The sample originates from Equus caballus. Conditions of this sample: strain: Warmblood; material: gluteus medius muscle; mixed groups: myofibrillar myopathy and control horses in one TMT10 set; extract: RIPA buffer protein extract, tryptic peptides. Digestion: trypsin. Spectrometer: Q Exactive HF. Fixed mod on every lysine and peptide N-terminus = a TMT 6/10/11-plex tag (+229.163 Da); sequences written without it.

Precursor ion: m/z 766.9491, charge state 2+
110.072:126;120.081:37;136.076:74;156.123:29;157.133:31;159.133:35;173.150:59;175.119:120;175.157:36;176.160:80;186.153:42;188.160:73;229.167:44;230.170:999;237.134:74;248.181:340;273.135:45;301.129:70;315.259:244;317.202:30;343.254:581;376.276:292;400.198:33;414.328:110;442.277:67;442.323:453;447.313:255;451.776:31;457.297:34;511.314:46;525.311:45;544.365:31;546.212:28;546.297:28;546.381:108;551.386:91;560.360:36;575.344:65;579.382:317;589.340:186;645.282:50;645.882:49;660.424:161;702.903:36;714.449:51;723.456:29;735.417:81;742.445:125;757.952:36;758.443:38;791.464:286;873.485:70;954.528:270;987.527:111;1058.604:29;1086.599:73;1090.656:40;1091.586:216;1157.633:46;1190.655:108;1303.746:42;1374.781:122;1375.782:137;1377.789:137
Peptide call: LVHYMNVAK
Probability correct: 0.99
Chemical formula: C65[13C]8H119N15[15N]2O16S | Calculated mass: 1531.8951 Da | Mass error: -7.4 ppm | Explained intensity: 71% | Species: Equus caballus
Peaks accounted for:
110.072:126 "imm. H";120.081:37 "none";136.076:74 "imm. Y";156.123:29 "none";157.133:31 "none";159.133:35 "none";173.150:59 "none";175.119:120 "none";175.157:36 "none";176.160:80 "none";186.153:42 "none";188.160:73 "none";229.167:44 "none";230.170:999 "tag ion";237.134:74 "int VH";248.181:340 "none";273.135:45 "int HY-CO";301.129:70 "int HY";315.259:244 "a1";317.202:30 "none";343.254:581 "b1";376.276:292 "y1";400.198:33 "int VHY";414.328:110 "a2";442.277:67 "none";442.323:453 "b2";447.313:255 "y2";451.776:31 "none";457.297:34 "none";511.314:46 "none";525.311:45 "none";544.365:31 "none";546.212:28 "int HYMN";546.297:28 "y7^2";546.381:108 "y3";551.386:91 "a3";560.360:36 "none";575.344:65 "none";579.382:317 "b3";589.340:186 "none";645.282:50 "none";645.882:49 "none";660.424:161 "y4";702.903:36 "none";714.449:51 "a4";723.456:29 "none";735.417:81 "none";742.445:125 "b4";757.952:36 "precursor-H2O^2";758.443:38 "precursor-NH3^2";791.464:286 "y5";873.485:70 "b5";954.528:270 "y6";987.527:111 "b6";1058.604:29 "a7";1086.599:73 "b7";1090.656:40 "none";1091.586:216 "y7";1157.633:46 "b8";1190.655:108 "y8";1303.746:42 "none";1374.781:122 "none";1375.782:137 "none";1377.789:137 "none"